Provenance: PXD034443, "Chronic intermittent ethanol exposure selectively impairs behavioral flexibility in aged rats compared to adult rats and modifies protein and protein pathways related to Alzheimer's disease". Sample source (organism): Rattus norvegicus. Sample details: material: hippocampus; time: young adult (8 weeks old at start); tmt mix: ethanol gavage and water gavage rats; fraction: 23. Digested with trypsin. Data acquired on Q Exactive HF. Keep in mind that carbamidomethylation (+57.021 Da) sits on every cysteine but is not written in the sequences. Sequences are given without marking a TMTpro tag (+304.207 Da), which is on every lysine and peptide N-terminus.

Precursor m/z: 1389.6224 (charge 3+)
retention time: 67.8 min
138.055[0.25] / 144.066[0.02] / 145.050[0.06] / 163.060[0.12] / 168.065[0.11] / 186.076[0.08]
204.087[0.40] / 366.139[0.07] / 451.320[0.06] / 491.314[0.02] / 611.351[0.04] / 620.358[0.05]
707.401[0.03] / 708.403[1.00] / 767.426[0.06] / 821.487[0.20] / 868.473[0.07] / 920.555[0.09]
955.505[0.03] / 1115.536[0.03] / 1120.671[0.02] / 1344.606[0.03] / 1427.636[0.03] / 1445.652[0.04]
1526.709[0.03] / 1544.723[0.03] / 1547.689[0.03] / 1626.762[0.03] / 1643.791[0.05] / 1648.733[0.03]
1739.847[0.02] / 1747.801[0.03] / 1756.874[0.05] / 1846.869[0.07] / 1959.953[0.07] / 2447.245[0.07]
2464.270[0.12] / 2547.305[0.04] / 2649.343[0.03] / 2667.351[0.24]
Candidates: {"SVEFTSCN(+1702.58)DTVVIPCK": "90%"}
PTMs: an N-glycan of composition HexNAc2Hex8 on N8; Chemical formula: C158[13C]14H282N24[15N]4O84S2; Calculated monoisotopic mass: 4165.8448 Da; Explained intensity: 85%; Backbone bonds with an ion: 13 of 15; From protein: Leukocyte surface antigen CD47 (Cd47, P97829); Taxon: Rattus norvegicus; Measured neutral mass: 4165.845 Da; Residues whose order the peaks leave open: S1-V2, N8-D9
Marked peaks:
oxonium HexNAc fragment	138.06
oxonium HexNAc fragment	144.07
oxonium HexNAc-2H2O	168.07
oxonium HexNAc-H2O	186.08
oxonium HexNAc	204.09
oxonium HexHexNAc	366.14
y1	451.32
b2	491.31
y2	611.35
b3	620.36
y3	708.40
b4	767.43
y4	821.49
b5	868.47
y5	920.56
b6	955.51
b7	1115.54
y7	1120.67
b9	1344.61
b10-H2O	1427.64
b10	1445.65
b11-H2O	1526.71
b11	1544.72
b12-NH3	1626.76
b12	1643.79
b13-NH3	1739.85
b13	1756.87
Y0	2464.27
Y1	2667.35